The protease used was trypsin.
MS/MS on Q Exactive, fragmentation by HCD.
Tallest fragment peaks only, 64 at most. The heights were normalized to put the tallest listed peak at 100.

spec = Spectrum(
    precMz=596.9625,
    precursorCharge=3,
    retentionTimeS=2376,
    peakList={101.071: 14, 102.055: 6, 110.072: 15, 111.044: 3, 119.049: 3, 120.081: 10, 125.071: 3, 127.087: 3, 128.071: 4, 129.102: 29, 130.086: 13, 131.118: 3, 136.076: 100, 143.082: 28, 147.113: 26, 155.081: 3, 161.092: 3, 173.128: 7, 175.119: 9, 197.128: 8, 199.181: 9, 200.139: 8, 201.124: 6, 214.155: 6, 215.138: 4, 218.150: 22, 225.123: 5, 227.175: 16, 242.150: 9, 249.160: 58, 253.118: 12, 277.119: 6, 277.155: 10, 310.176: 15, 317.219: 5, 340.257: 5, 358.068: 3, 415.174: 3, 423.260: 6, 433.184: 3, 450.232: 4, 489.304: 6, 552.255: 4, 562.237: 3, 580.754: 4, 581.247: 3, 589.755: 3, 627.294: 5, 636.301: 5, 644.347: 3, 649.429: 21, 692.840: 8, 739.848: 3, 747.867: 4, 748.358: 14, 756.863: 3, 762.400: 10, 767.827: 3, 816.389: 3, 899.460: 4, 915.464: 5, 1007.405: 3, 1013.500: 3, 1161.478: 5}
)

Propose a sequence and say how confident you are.
1. YLQLEENHGTDATVAK	0.99

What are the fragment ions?
mz,ion
101.071,Imm-Q
102.055,Imm-E
110.072,Imm-H
129.102,y1-H2O
130.086,y1-NH3
136.076,Imm-Y
147.113,y1
200.139,y2-H2O
201.124,y2-NH3
214.155,int LQ-CO
218.150,y2
242.150,int LQ
249.160,a2
277.155,b2
317.219,y3
450.232,y9²⁺
489.304,y5
627.294,y12-H2O²⁺
636.301,y12²⁺
692.840,y13²⁺
747.867,y14-H2O²⁺
748.358,y14-NH3²⁺
756.863,y14²⁺
762.400,y8
899.460,y9
1013.500,y10